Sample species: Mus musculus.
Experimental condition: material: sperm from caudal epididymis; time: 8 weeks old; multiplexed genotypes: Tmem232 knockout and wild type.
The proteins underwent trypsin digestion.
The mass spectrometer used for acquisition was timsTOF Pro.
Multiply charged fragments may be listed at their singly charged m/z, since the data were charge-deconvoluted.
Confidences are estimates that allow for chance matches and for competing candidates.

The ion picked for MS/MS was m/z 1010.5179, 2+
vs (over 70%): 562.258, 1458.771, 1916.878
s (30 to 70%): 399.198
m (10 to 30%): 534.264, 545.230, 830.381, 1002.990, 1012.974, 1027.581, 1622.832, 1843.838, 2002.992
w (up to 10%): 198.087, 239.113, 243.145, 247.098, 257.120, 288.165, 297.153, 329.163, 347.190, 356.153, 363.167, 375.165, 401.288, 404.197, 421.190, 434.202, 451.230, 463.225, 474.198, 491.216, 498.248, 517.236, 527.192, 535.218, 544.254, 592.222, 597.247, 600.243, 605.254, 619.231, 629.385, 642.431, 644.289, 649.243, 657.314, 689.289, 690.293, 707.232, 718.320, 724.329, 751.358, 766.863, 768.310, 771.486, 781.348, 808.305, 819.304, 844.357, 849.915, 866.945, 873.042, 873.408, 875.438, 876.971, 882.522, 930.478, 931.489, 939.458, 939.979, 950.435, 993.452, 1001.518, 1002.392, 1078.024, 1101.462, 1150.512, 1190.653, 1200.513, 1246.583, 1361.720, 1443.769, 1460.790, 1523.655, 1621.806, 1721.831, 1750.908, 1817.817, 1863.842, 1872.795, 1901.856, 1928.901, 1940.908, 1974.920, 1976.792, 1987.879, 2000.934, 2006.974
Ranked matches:
1) AAQQYPGNYEQQQILIR, probability 0.99
PTMs: none; Elemental formula: C89H138N26O28; Precursor mass error: +1.9 ppm; Explained intensity: 40%; Cleavages seen: 8 of 16; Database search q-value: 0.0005; From protein: Golgi resident protein GCP60 (Acbd3, Q8BMP6); Protein positions: 259-275; Organism: Mus musculus; Residues the ladder does not order: A1-Q3, G7-N8, E10-Q12, Q13-I14, L15-R17
Ion assignments: 243.145: a3, 399.198: b4, 401.288: y3, 534.264: a5, 535.218: internal NYEQ, 544.254: b5-H2O, 545.230: b5-NH3, 562.258: b5, 642.431: y5, 689.289: internal PGNYEQ, 830.381: b8, 866.945: y14-NH3++, 875.438: y14++, 930.478: y15-H2O++, 993.452: b9, 1001.518: precursor-H2O++, 1027.581: y8, 1190.653: y9, 1361.720: y11, 1458.771: y12